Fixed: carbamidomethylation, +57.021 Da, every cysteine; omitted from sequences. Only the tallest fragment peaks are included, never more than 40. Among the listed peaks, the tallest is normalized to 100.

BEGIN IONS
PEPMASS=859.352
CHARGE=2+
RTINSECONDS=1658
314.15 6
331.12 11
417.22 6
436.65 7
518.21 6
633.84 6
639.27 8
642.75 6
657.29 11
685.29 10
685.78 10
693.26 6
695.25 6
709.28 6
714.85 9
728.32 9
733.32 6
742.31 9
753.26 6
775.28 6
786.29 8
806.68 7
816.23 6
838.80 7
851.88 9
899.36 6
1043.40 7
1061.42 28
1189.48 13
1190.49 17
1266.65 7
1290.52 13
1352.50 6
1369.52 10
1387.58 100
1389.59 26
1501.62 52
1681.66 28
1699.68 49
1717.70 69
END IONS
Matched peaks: 1061.42 y8, 1189.48 y9 +Q, 1290.52 y10 +T, 1387.58 y11 +P, 1501.62 y12 +N, 331.12 b3 +ESN, 657.29 b6 +PTQ, 1043.40 y8-H2O, 685.29 y11-H2O(2+), 685.78 y11-NH3(2+), 742.31 y12-H2O(2+), 639.27 b6-H2O, 1717.70 p, 1190.49 y9 13C
Sequences that fit:
* ESNPTQSDM[Oxidation]DTYWK	85%
Mods: oxidation on M9; Calculated mass: 1716.6937 Da; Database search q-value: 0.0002

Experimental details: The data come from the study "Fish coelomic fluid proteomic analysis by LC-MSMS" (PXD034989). Proteins were cut into peptides with trypsin. The data come from timsTOF Pro.